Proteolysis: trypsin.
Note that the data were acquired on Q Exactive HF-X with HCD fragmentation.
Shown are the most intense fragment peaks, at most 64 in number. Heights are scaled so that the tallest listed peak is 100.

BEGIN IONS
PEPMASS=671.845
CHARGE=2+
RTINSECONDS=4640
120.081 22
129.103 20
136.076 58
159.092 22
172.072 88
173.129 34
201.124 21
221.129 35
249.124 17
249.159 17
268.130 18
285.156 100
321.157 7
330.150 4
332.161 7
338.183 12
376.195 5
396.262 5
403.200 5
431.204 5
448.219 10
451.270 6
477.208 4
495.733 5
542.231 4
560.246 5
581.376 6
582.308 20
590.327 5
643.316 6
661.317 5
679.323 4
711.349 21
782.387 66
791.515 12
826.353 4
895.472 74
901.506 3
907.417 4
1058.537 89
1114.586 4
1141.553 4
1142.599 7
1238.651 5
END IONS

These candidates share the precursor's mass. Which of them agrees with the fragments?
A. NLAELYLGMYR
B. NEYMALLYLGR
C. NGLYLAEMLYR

C fits best.

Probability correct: 99%
Explained peaks: 136.076 = imm Y, 172.072 = b2, 268.130 = b3-NH3, 285.156 = b3, 321.157 = y2-NH3, 338.183 = y2, 448.219 = b4, 451.270 = y3, 582.308 = y4, 711.349 = y5, 782.387 = y6, 895.472 = y7, 1058.537 = y8